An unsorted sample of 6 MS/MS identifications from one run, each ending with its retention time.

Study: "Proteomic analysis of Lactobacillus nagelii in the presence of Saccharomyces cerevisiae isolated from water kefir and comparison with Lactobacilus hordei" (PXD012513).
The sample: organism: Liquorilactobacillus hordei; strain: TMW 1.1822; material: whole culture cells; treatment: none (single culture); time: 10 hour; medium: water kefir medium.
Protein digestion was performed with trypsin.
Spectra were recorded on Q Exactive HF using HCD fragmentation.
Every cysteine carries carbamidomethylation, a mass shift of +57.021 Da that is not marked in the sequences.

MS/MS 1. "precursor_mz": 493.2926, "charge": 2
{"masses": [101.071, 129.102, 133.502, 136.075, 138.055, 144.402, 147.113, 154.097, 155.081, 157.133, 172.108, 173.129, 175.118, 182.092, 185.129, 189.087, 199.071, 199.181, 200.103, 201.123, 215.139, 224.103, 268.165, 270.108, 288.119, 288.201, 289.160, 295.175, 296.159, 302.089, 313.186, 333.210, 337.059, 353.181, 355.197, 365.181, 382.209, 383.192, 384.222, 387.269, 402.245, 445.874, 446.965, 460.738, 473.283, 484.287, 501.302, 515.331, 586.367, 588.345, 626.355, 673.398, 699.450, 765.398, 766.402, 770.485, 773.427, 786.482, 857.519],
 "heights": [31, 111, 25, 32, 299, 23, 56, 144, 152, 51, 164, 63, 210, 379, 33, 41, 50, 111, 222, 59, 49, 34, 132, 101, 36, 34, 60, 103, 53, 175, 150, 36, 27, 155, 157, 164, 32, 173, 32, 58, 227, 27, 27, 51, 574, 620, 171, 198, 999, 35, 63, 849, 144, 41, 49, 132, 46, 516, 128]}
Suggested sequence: QAISLAINR [secure, 99%]
Annotated peaks: 101.07 [a1] | 157.13 [internal AI-CO] | 172.11 [a2] | 173.13 [internal IS-CO] | 175.12 [y1] | 182.09 [b2-H2O] | 185.13 [internal AI] | 200.10 [b2] | 201.12 [internal IS] | 289.16 [y2] | 295.18 [b3-H2O] | 296.16 [b3-NH3] | 313.19 [b3] | 382.21 [b4-H2O] | 383.19 [b4-NH3] | 402.25 [y3] | 473.28 [y4] | 484.29 [precursor-H2O++] | 586.37 [y5] | 673.40 [y6] | 786.48 [y7] | 857.52 [y8]
tR = 61.3 min

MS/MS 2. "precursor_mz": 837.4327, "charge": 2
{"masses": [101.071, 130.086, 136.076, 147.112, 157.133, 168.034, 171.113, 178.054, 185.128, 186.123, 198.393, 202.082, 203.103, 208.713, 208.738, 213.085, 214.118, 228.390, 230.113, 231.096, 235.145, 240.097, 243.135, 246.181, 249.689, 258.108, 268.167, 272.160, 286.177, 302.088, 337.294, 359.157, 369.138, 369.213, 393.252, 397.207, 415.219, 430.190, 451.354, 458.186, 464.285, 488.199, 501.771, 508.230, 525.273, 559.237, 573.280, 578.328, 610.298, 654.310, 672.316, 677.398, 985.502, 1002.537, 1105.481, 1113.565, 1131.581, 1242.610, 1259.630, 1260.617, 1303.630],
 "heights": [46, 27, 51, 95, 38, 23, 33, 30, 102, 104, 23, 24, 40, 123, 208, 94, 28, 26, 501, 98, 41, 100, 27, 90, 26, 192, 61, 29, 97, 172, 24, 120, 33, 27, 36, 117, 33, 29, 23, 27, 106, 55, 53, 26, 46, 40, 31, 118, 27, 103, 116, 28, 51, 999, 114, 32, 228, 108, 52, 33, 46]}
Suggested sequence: LATEQEPNNVNAFVK [probable, 90%]
Annotated peaks: 101.07 [imm. Q] | 130.09 [y1-NH3] | 147.11 [y1] | 157.13 [a2] | 185.13 [b2] | 186.12 [internal NV-CO] | 203.10 [internal TE-CO] | 213.09 [internal TE-H2O] | 214.12 [internal NV] | 230.11 [internal EQ-CO] | 231.10 [internal TE] | 240.10 [internal EQ-H2O] | 246.18 [y2] | 258.11 [internal EQ] | 268.17 [b3-H2O] | 286.18 [b3] | 359.16 [internal TEQ] | 393.25 [y3] | 397.21 [b4-H2O] | 415.22 [b4] | 430.19 [internal ATEQ] | 464.29 [y4] | 488.20 [internal TEQE] | 501.77 [y9++] | 525.27 [b5-H2O] | 578.33 [y5] | 654.31 [b6-H2O] | 672.32 [b6] | 677.40 [y6] | 985.50 [y9-NH3] | 1002.54 [y9] | 1113.57 [y10-H2O] | 1131.58 [y10] | 1242.61 [y11-NH3] | 1259.63 [y11]
tR = 62.0 min

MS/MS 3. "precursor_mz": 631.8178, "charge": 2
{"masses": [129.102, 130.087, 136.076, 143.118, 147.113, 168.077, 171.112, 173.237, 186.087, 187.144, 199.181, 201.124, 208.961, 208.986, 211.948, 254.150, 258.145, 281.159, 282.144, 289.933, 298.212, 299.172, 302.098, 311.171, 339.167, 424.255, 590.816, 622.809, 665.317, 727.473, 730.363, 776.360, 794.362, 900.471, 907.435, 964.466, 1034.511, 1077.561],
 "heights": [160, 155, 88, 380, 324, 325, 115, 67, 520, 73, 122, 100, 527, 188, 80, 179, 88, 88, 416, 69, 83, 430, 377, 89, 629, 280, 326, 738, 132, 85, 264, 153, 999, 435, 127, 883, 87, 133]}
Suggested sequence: QGIGIEEM[Oxidation]LEK [secure, 99%]
Annotated peaks: 129.10 [y1-H2O] | 130.09 [y1-NH3] | 143.12 [internal GI-CO] | 147.11 [y1] | 168.08 [b2-H2O] | 171.11 [internal GI] | 186.09 [b2] | 258.15 [y2-H2O] | 281.16 [b3-H2O] | 282.14 [b3-NH3] | 299.17 [b3] | 339.17 [b4-NH3] | 622.81 [precursor-H2O++] | 665.32 [y5] | 730.36 [y6-CH4SO] | 794.36 [y6] | 900.47 [y8-CH4SO] | 907.44 [y7] | 964.47 [y8] | 1077.56 [y9]
tR = 87.4 min

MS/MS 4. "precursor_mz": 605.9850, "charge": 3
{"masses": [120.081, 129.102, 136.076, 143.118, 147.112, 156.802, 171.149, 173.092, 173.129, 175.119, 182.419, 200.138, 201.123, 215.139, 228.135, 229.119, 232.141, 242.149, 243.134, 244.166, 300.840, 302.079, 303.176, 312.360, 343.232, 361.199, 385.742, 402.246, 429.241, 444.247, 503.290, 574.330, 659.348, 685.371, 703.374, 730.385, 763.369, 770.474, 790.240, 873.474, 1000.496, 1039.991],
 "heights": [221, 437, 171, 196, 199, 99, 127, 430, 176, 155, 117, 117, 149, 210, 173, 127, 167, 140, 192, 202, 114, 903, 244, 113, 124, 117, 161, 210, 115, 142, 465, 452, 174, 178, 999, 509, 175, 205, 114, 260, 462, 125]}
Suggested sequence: TKEELDNLGIEATVAGR [secure, 98%]
Annotated peaks: 175.12 [y1] | 228.14 [internal VAG] | 232.14 [y2] | 303.18 [y3] | 402.25 [y4] | 503.29 [y5] | 574.33 [y6] | 685.37 [y7-H2O] | 703.37 [y7] | 873.47 [y9] | 1000.50 [b9]
tR = 72.5 min

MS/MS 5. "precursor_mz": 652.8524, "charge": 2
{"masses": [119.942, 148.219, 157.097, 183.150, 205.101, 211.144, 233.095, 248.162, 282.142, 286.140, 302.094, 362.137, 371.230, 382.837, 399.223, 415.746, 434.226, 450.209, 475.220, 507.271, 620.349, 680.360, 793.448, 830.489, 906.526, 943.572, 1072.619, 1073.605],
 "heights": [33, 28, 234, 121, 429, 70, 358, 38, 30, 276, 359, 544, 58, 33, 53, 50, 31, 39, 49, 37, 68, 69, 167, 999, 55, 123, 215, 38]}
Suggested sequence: TMELPIIANFR [secure, 99%]
Annotated peaks: 183.15 [internal LP-CO] | 205.10 [a2] | 211.14 [internal LP] | 233.10 [b2] | 362.14 [b3] | 415.75 [y7++] | 475.22 [b4] | 507.27 [y4] | 620.35 [y5] | 830.49 [y7] | 943.57 [y8] | 1072.62 [y9]
tR = 108.3 min

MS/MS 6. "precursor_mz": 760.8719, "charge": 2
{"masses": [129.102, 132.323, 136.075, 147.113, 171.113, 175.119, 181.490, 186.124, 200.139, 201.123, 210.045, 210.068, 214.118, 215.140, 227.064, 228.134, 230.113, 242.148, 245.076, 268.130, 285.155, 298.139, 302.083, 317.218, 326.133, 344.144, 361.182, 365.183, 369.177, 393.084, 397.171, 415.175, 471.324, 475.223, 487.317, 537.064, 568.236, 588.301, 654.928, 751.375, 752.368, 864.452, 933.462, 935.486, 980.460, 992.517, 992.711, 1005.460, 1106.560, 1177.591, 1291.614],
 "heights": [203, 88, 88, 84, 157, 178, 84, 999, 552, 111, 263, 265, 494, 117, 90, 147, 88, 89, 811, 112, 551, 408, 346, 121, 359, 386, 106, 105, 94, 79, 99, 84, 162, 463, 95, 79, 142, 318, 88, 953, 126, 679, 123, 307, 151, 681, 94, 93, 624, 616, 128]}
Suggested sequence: EDVANGAIYINGER [secure, 99%]
Annotated peaks: 136.08 [imm. Y] | 171.11 [internal VA] | 175.12 [y1] | 200.14 [internal IN-CO] | 227.06 [b2-H2O] | 228.13 [internal IN] | 242.15 [internal GAI] | 245.08 [b2] | 285.16 [internal VAN] | 326.13 [b3-H2O] | 344.14 [b3] | 361.18 [y3] | 397.17 [b4-H2O] | 415.18 [b4] | 475.22 [y4] | 568.24 [b6-H2O] | 588.30 [y5] | 751.38 [y6] | 752.37 [precursor-NH3++] | 864.45 [y7] | 935.49 [y8] | 992.52 [y9] | 1106.56 [y10] | 1177.59 [y11]
tR = 60.5 min